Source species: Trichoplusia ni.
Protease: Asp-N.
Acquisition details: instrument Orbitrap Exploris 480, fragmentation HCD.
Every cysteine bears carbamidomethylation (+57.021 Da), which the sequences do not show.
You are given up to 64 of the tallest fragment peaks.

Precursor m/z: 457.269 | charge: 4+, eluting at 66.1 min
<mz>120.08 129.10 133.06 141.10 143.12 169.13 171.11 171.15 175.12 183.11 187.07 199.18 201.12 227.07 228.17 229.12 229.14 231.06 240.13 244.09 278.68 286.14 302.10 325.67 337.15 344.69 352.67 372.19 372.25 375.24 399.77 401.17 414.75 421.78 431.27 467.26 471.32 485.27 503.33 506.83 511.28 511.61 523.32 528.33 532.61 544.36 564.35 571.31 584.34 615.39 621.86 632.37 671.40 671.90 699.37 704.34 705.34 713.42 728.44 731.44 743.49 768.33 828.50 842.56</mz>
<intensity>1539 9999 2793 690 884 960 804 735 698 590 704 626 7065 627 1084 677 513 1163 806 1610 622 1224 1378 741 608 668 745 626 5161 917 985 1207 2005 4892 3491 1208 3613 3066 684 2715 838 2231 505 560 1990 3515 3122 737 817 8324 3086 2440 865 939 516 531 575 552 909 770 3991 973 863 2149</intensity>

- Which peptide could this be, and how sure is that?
  DQKLVDDAVVKAIGKRA (confident)

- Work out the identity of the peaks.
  {"143.12": "internal-AV-28", "171.11": "internal-AV", "187.07": "internal-DA", "227.07": "b2-17", "228.17": "internal-VK", "231.06": "internal-DD", "244.09": "b2", "286.14": "internal-DAV", "302.10": "internal-DDA", "372.19": "b3", "372.25": "y7^2", "401.17": "internal-VDDA", "421.78": "y8^2", "431.27": "y4", "467.26": "b4-18", "471.32": "y9^2", "485.27": "b4", "506.83": "y10^2", "528.33": "y15^3", "544.36": "y5", "564.35": "y11^2", "584.34": "b5", "615.39": "y6", "621.86": "y12^2", "671.40": "y13^2", "671.90": "y13^2 M+1", "699.37": "b6", "743.49": "y7", "842.56": "y8"}

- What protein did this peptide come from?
  Large ribosomal subunit protein eL6 (LOC113503104, A0A7E5WJ27), residues 230 to 246.

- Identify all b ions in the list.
  b2, b3, b4, b5 and b6.

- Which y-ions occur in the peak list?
  y4, y5, y6, y7, y8, y9, y10, y11, y12, y13 and y15.